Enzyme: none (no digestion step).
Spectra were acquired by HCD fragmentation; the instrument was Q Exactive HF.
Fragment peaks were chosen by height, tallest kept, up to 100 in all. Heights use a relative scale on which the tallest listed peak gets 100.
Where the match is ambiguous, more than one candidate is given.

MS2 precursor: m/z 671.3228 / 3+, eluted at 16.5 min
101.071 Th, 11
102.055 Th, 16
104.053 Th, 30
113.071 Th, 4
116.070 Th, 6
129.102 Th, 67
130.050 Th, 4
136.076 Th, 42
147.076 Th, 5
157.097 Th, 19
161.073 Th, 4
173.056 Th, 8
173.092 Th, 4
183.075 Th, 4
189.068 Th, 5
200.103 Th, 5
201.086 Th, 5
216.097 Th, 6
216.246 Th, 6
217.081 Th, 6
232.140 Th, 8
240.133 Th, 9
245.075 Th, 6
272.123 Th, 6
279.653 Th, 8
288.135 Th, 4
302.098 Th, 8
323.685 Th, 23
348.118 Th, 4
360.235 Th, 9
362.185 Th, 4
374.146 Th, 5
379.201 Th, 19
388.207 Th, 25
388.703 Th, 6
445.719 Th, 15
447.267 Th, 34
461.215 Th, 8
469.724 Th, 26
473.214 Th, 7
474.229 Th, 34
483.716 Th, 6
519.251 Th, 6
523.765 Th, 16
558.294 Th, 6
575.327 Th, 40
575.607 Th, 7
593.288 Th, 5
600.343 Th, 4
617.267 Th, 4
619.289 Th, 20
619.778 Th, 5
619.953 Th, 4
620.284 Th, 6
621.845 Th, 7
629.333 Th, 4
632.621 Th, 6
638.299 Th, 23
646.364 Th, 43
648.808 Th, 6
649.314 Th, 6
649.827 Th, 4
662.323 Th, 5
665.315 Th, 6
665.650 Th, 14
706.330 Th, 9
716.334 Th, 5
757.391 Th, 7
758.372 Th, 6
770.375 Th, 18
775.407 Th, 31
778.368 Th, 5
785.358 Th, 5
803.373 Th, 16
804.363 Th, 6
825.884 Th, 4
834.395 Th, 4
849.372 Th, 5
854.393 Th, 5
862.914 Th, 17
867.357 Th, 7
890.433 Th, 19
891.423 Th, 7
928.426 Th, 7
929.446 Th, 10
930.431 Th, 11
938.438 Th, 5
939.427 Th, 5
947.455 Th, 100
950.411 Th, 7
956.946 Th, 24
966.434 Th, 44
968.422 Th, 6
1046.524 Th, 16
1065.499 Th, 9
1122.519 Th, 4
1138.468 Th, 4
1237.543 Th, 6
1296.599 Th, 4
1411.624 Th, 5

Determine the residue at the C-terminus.
Glycine [G].

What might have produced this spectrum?
1. VGMGQKDSYVGDEAQSKRG (99%)

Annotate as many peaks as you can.
y2 at 232.140, y3 at 360.235, y4 at 447.267, y5 at 575.327, y6 at 646.364, y6++ at 323.685, y7 at 775.407, y7++ at 388.207, y8 at 890.433, y8++ at 445.719, y9 at 947.455, y9++ at 474.229, y10 at 1046.524, y10++ at 523.765, y12++ at 648.808, y13++ at 706.330, y14++ at 770.375, y15++ at 834.395, y16++ at 862.914, y16+++ at 575.607, y17++ at 928.426, y17+++ at 619.289, y18++ at 956.946, y18+++ at 638.299, b2 at 157.097, b3 at 288.135, b5 at 473.214, b7 at 716.334, b8 at 803.373, b9 at 966.434, b9++ at 483.716, b10 at 1065.499, b11 at 1122.519, b12 at 1237.543, y5-NH3 at 558.294, y5-NH3++ at 279.653, y6-NH3 at 629.333, y7-H2O at 757.391, y7-NH3 at 758.372, y7-H2O++ at 379.201, y9-H2O at 929.446, y9-NH3 at 930.431, y15-NH3++ at 825.884, y16-NH3++ at 854.393, b8-H2O at 785.358, a2 at 129.102, a9 at 938.438, parent-H2O+++ at 665.315, parent-NH3+++ at 665.650, int GM-CO at 161.073, int GD at 173.056, int EA-CO at 173.092, int EA-H2O at 183.075, int GM at 189.068, int AQ at 200.103, int EA at 201.086, int QS at 216.097, int DE-CO at 217.081, int DE at 245.075, int VGD at 272.123, int GDE at 302.098, int GMGQ at 374.146, Q immonium at 101.071, E immonium at 102.055, M immonium at 104.053, Y immonium at 136.076, y12++ isotope at 649.314